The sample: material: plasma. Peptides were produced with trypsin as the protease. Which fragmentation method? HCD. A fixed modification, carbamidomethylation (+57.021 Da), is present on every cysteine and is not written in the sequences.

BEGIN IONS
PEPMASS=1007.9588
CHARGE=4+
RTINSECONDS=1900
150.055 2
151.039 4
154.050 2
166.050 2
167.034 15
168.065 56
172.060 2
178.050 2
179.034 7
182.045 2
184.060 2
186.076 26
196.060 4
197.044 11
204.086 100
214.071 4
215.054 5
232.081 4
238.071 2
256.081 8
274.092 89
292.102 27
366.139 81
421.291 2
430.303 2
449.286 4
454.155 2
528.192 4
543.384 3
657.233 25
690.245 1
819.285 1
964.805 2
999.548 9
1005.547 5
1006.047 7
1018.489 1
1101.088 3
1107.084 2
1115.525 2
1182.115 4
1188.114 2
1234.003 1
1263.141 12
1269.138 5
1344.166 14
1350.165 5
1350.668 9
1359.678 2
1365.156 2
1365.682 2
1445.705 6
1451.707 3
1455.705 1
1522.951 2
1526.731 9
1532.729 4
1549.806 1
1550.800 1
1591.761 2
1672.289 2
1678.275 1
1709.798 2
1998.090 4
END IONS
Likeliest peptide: VVLHPNYSQVDIGLIK plus an N-glycan near 2232 Da; its composition is open, taking the precursor as the M+2 isotope peak
Confidence: strong, 90%
Annotation:
ion	m/z
oxonium HexNAc-2H2O	168.065
oxonium HexNAc-H2O	186.076
oxonium HexNAc	204.086
oxonium HexHexNAc	366.139
a4	421.291
y4	430.303
b4	449.286
oxonium Hex2HexNAc	528.192
y5	543.384
Y1^2	999.548
Y2^2	1101.088
Y3^2	1182.115
Y4^2	1263.141
Y5^2	1344.166
Y1	1998.090